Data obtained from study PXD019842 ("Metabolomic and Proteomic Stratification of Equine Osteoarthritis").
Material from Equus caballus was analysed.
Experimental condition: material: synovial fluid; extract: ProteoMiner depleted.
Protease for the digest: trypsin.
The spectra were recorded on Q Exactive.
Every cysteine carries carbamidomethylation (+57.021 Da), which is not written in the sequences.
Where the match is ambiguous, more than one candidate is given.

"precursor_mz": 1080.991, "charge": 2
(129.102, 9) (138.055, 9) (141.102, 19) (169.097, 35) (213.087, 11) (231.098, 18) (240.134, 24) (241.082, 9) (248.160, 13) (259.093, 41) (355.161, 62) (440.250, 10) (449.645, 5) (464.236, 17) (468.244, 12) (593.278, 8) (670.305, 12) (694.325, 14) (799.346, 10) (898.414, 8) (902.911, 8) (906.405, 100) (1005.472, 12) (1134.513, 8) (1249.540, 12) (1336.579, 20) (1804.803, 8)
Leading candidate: EEVPAADLSDQ(deam)VPDTESETK
Reliability: confident, 99%
Bond coverage: 10 of 19; Residues the ladder does not order: V3-L8, P13-D14, S17-E18, T19-K20
Peak labels:
129.102  y1-H2O
141.102  internal-PA-CO
169.097  internal-PA
213.087  internal-PD
231.098  a2
240.134  internal-PAA
241.082  b2-H2O
248.160  y2
259.093  b2
355.161  internal-PAAD
464.236  y4
468.244  internal-PAADL
593.278  y5
694.325  y6
906.405  y8
1005.472  y9
1134.513  y10
1249.540  y11
1336.579  y12